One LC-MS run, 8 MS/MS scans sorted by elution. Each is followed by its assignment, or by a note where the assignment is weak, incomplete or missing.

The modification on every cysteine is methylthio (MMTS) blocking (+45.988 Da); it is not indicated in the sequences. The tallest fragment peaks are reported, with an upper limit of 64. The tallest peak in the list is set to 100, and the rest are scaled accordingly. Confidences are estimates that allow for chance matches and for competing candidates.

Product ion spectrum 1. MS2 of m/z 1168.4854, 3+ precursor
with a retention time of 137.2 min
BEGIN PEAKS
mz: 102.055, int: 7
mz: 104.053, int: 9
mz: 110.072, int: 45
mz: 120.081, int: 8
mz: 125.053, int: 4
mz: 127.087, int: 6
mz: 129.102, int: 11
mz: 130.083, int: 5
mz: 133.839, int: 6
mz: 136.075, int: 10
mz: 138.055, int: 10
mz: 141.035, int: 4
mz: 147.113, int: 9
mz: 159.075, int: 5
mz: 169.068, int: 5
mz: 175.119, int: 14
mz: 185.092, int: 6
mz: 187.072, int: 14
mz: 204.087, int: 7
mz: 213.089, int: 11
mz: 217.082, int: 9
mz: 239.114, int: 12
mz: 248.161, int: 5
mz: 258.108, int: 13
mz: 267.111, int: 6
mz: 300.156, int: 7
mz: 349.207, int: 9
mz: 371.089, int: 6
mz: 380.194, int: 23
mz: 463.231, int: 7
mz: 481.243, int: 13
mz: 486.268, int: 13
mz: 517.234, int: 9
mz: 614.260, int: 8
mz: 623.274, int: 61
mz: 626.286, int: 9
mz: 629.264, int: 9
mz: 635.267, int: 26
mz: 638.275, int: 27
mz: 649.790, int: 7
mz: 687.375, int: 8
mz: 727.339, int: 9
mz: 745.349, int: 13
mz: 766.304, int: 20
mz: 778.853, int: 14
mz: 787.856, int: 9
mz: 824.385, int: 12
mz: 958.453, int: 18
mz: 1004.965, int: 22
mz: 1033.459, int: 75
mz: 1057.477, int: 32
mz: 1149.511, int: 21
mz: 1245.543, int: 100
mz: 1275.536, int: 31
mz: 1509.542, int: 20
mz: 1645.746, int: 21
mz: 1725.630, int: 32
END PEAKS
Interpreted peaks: 1245.543 y11, 1033.459 y9, 623.274 y11++, 110.072 immonium H, 1725.630 y15, 1275.536 b12, 638.275 b12++, 635.267 y5, 380.194 b3, 1645.746 b16, 766.304 y6, 1509.542 y13, 958.453 b9, 187.072 internal-GE, 778.853 b15-H2O++, 258.108 internal-GEA, 745.349 b6, 481.243 b4, 486.268 y4, 239.114 internal-HT, 129.102 y1-H2O, 213.089 internal-DP, 136.075 immonium Y, 517.234 y9++, 104.053 immonium M, 727.339 b6-H2O, 217.082 internal-SE, 147.113 y1, 629.264 b12-H2O++, 349.207 y3, 787.856 b15++, 626.286 b5-H2O, 614.260 y11-H2O++, 300.156 internal-LGE, 102.055 immonium E, 463.231 b4-H2O, 267.111 internal-EH, 185.092 internal-DP-CO, 159.075 internal-TG, 248.161 y2
Peptide call: IEHTYTGGVDSDLGEAMSECDPDGPLMCHTTK selected as M+2, 90%
Theoretical neutral mass: 3500.4009 Da; Bond coverage: 17 of 31; Protein: 116 kDa U5 small nuclear ribonucleoprotein component (EFTUD2, Q5F3X4); Protein positions: 449-480

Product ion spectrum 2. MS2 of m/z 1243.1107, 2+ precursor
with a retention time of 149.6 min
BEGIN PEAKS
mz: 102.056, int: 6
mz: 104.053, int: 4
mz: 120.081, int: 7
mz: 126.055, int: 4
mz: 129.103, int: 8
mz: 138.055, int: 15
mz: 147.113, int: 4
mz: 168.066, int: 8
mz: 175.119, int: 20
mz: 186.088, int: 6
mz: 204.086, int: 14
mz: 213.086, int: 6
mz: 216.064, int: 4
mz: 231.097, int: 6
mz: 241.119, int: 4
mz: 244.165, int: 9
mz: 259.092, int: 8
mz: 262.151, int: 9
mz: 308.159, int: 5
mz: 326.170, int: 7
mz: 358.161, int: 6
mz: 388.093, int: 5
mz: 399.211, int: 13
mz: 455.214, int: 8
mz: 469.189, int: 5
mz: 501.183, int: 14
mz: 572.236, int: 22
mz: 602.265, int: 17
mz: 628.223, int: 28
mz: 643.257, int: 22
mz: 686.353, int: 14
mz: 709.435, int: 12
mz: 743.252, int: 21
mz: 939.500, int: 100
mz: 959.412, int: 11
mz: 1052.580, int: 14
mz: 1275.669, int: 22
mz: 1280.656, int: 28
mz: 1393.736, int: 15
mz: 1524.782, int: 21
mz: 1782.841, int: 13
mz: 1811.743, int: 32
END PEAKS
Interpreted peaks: 939.500 y9, 1280.656 y12, 1524.782 y14, 175.119 y1, 602.265 b5, 1393.736 y13, 1052.580 y10, 686.353 y6, 399.211 y3, 959.412 b8, 262.151 y2, 259.092 internal-EE, 455.214 b4-H2O, 326.170 b3-H2O, 213.086 b2-H2O, 358.161 internal-EEV, 102.056 a1, 231.097 b2, 104.053 immonium M
Peptide call: ETIEEVEEMLNNLPGVTSVHSR selected as M+2, 99%
Theoretical neutral mass: 2482.2010 Da; Bond coverage: 11 of 21; Protein: 26S proteasome non-ATPase regulatory subunit 13 (PSMD13, P84169); Protein positions: 133-154

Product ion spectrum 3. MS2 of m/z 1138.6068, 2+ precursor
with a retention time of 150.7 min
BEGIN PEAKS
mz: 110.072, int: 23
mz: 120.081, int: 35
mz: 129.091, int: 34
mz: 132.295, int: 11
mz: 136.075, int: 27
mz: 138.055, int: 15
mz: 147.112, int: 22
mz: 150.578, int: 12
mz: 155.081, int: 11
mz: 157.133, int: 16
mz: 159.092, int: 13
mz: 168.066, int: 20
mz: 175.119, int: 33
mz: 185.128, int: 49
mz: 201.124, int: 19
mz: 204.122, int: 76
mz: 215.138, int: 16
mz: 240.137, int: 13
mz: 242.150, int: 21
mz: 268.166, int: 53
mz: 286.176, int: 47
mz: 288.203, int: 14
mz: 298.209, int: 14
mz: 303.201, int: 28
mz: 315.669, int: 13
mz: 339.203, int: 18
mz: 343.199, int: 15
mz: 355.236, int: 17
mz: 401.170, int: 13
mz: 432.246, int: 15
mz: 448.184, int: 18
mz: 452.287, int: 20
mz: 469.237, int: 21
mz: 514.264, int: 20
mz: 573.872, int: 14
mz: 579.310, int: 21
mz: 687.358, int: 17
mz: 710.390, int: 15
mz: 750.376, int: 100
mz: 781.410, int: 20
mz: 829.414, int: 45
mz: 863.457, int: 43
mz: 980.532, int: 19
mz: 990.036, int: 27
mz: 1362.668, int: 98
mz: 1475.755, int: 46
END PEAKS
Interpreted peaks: 750.376 y7, 268.166 b3-H2O, 185.128 b2, 286.176 b3, 1475.755 y14, 829.414 y16-NH3++, 863.457 y8, 120.081 immonium F, 303.201 y3, 147.112 y1, 579.310 y5, 242.150 internal-ALG, 781.410 b9-H2O, 448.184 internal-GNFE, 157.133 a2, 215.138 internal-TL, 710.390 b8-H2O, 343.199 internal-ATLG, 432.246 y4
Peptide call: LATLGGSQALGLDDVIGNFEVGK selected as M+2, 90%
Theoretical neutral mass: 2273.1903 Da; Bond coverage: 9 of 22; Protein: Guanine deaminase (GDA, A0A8V0YVA5); Protein positions: 397-419

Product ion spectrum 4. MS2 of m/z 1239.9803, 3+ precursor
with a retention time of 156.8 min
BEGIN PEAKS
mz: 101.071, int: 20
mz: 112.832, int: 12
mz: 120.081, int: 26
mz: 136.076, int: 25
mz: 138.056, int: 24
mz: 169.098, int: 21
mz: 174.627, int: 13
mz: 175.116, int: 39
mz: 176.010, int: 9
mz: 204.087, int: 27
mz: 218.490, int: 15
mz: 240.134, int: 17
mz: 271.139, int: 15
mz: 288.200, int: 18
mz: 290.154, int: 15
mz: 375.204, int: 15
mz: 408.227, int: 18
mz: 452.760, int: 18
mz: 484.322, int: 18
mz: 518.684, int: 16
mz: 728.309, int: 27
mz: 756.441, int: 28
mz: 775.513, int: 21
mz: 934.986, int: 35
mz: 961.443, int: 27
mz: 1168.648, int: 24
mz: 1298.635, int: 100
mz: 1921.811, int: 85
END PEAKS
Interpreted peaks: 175.116 y1, 101.071 immonium Q
Peptide call: RSAGQLNSSGPSASQLQQLQMQLQLERQHAQAAR, 35% / AQAALQAVNSVQSGNLALPAPAAAVDAGMAMAGQSPVLR selected as M+1, 20%
Different peptides fit this precursor.

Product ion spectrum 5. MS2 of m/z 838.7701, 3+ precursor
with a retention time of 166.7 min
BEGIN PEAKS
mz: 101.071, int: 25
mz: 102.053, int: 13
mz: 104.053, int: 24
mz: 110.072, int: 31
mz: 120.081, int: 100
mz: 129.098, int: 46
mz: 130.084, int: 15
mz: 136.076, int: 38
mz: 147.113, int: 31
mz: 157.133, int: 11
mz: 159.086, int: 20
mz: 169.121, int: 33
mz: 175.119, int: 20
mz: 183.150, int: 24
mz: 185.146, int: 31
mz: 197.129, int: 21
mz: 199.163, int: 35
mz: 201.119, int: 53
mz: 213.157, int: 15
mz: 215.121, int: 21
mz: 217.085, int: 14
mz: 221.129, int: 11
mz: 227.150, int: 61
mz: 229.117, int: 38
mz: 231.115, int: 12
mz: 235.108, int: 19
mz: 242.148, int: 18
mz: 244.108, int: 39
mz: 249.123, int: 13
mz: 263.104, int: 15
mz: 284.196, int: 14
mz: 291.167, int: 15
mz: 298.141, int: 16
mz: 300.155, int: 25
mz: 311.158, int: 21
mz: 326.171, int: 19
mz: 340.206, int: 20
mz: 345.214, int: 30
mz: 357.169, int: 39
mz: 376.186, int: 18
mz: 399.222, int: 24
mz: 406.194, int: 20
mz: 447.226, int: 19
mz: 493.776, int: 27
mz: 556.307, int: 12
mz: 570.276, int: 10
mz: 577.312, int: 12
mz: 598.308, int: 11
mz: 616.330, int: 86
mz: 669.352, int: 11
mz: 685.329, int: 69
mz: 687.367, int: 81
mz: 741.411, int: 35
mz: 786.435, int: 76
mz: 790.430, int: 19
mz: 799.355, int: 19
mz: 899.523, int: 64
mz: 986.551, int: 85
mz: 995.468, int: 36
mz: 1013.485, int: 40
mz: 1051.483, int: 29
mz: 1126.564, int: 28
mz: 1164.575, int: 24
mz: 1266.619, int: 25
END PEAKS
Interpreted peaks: 616.330 y6, 687.367 y7, 786.435 y8, 685.329 b12++, 899.523 y9, 1013.485 b9, 995.468 b9-H2O, 741.411 y14-H2O++, 147.113 y1, 110.072 immonium H, 1126.564 b10, 300.155 y6-NH3++, 101.071 immonium Q, 104.053 immonium M, 406.194 y4, 447.226 internal-MTTI, 799.355 b7, 326.171 internal-PID, 291.167 y3, 130.084 y1-NH3, 284.196 internal-LVA, 231.115 b2, 669.352 y7-H2O, 598.308 y6-H2O
Peptide call: VMAQHMTTILQDMLLVAPIDGSK selected as M+2, 98%
Theoretical neutral mass: 2511.2899 Da; Bond coverage: 12 of 22; Protein: Phosphoinositide phospholipase C (PLCD1, A0A8V1A5Y9); Protein positions: 465-487

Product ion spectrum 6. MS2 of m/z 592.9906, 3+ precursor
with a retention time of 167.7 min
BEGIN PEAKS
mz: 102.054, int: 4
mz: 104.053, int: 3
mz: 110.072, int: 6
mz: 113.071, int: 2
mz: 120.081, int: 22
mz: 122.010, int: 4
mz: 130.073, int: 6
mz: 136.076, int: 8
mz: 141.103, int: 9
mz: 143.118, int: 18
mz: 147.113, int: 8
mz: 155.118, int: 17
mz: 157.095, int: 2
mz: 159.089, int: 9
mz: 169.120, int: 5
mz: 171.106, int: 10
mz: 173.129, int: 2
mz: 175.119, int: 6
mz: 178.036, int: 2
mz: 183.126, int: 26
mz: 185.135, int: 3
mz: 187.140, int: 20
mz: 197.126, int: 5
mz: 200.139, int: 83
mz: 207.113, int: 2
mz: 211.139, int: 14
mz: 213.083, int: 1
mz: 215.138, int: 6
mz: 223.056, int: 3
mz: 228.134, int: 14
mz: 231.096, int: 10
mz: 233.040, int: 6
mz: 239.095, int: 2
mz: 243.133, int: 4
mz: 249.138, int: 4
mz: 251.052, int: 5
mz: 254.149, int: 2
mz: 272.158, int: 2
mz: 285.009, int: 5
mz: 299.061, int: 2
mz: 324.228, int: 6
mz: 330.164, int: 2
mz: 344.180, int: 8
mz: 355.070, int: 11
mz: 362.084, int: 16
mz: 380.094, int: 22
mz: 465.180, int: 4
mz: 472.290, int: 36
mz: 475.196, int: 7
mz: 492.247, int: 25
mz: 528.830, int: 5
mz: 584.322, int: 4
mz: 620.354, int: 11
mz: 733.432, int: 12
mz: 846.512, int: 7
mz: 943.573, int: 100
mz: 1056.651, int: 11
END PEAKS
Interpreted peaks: 943.573 y8, 200.139 a2, 472.290 y8++, 492.247 y4, 380.094 internal-CTE, 362.084 internal-CTE-H2O, 228.134 b2, 733.432 y6, 620.354 y5, 1056.651 y9, 231.096 internal-TE, 136.076 immonium Y, 344.180 internal-TEL, 846.512 y7, 233.040 internal-CT-H2O, 324.228 internal-LLP, 175.119 y1, 215.138 internal-EL-CO, 528.830 y9++, 251.052 internal-CT, 243.133 internal-EL, 102.054 immonium E, 223.056 internal-CT-CO
Peptide call: NICTELLPLIKPYGR selected as M+1, 99%
Theoretical neutral mass: 1774.9474 Da; Bond coverage: 8 of 14

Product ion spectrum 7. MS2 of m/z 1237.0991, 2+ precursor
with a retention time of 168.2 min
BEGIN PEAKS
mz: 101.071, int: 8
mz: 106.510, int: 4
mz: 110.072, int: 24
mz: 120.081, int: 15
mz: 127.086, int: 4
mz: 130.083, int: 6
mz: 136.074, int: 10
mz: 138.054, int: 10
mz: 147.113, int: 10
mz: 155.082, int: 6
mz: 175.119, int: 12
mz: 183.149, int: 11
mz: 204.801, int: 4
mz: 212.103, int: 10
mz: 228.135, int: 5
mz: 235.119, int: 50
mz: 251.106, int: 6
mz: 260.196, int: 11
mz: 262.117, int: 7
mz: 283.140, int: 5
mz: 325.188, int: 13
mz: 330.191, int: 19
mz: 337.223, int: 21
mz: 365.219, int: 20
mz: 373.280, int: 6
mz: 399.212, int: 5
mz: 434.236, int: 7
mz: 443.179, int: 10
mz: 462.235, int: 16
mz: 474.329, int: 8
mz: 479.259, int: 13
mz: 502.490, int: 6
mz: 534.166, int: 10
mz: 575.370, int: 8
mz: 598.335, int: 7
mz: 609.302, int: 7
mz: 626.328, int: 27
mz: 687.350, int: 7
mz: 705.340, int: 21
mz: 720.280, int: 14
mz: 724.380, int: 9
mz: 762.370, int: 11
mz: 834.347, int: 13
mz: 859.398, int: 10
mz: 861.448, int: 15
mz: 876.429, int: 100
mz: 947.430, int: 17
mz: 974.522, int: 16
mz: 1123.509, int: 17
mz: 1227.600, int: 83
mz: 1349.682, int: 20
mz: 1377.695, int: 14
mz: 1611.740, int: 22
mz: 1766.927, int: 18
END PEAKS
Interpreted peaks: 1227.600 precursor-H2O++, 235.119 b2, 110.072 immonium H, 1611.740 y14, 1349.682 y12, 330.191 b3-H2O, 1123.509 b10, 974.522 b9, 861.448 b8, 260.196 y2, 762.370 b7, 147.113 y1, 534.166 internal-PTGCE, 575.370 y5, 101.071 immonium Q, 474.329 y4, 687.350 b6-H2O, 373.280 y3
Peptide call: HPLDELGVLCPTGCELQTTLLK selected as M+1, 90%
Theoretical neutral mass: 2471.1932 Da; Bond coverage: 10 of 21; Protein: Fibrinogen beta chain (FGB, Q02020); Protein positions: 71-92

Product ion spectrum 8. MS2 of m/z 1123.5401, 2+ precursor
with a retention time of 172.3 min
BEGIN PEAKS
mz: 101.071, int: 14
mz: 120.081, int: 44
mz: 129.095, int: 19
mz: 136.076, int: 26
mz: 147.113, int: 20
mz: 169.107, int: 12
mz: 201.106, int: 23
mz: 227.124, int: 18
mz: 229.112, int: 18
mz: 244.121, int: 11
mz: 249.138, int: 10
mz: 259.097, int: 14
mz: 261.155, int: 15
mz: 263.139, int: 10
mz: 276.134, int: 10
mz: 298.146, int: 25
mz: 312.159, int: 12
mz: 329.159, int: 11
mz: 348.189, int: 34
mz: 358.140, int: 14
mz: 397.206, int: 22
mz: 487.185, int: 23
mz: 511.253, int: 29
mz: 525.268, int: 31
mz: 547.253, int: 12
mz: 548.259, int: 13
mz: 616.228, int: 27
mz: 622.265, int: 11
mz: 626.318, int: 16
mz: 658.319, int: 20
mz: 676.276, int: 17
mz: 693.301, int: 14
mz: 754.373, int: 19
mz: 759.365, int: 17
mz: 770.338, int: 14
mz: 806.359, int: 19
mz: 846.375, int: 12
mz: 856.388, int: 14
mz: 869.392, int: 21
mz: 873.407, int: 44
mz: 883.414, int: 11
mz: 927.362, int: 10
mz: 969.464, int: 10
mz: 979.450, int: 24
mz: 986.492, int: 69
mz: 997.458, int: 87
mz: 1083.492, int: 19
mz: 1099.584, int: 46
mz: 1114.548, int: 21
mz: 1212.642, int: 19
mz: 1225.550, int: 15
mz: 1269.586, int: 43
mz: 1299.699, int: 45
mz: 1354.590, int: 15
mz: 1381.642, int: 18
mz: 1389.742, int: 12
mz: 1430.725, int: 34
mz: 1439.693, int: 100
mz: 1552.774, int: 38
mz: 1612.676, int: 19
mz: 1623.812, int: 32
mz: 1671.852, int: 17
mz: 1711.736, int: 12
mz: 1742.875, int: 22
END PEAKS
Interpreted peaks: 1439.693 y13, 1269.586 y11, 1552.774 y14, 1623.812 y15, 136.076 immonium Y, 1114.548 precursor-NH3++, 147.113 y1, 1083.492 y9, 676.276 b6-NH3, 770.338 y6, 693.301 b6, 846.375 b8-NH3, 622.265 b5, 883.414 y7
Peptide call: GYTNWAIGLSVAELCETMLK selected as M+1, 90%
Theoretical neutral mass: 2244.0629 Da; Bond coverage: 8 of 19; Protein: L-lactate dehydrogenase B chain (LDHB, P00337); Protein positions: 246-265

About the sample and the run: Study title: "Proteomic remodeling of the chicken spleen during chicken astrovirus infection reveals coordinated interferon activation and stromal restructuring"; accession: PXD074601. The sample comes from Gallus gallus. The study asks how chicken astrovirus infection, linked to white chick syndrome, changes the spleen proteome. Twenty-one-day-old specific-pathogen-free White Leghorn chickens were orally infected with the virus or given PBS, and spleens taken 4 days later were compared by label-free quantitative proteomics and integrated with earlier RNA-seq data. Experimental condition: strain: specific-pathogen-free White Leghorn; material: spleen; time: 4 days post-infection. Cleavage enzyme: trypsin. These spectra were measured on Q Exactive.